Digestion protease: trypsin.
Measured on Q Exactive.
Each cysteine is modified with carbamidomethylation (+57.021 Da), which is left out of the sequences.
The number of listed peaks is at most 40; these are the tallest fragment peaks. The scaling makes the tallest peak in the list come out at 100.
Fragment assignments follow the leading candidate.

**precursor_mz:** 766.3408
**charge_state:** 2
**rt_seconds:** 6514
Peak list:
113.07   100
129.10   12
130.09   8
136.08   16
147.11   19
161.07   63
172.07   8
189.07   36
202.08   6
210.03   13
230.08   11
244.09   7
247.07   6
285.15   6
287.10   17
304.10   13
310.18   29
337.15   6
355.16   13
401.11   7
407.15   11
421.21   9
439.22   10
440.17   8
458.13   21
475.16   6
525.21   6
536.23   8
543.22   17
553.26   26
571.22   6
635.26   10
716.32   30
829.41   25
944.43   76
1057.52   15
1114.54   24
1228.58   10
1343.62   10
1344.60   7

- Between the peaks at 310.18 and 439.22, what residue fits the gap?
  Peak-to-peak difference 129.04; matches glutamate (E), residue mass 129.04.

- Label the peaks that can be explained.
  y1 +K at 147.11, y2 +Y at 310.18, y3 +E at 439.22, y4 +N at 553.26, y5 +Y at 716.32, y6 +L at 829.41, y7 +D at 944.43, y8 +I at 1057.52, y9 +G at 1114.54, y10 +N at 1228.58, y11 +D at 1343.62, b2 +GM at 189.07, b3 +D at 304.10, b5 +NG at 475.16, y1-18 at 129.10, y1-17 at 130.09, y3-18 at 421.21, y4-17 at 536.23, b4-17 at 401.11, b5-17 at 458.13, b6-17 at 571.22, a2 at 161.07, NG internal at 172.07, DN-28 internal at 202.08, DN internal at 230.08, NE internal at 244.09, MD internal at 247.07, NGI internal at 285.15, DNG internal at 287.10, YNE internal at 407.15, imm Y at 136.08

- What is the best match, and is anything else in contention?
  #1 GMDNGIDLYNEYK (high)

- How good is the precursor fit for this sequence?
  The mass error is +0.6 ppm, as the calculated m/z is 766.3403.

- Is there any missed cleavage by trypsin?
  No missed sites.

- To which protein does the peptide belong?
  Uncharacterized protein (LtaPh_3618400, A0A640KW77, Leishmania tarentolae), residues 82 to 94.

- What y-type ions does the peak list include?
  y1, y2, y3, y4, y5, y6, y7, y8, y9, y10 and y11.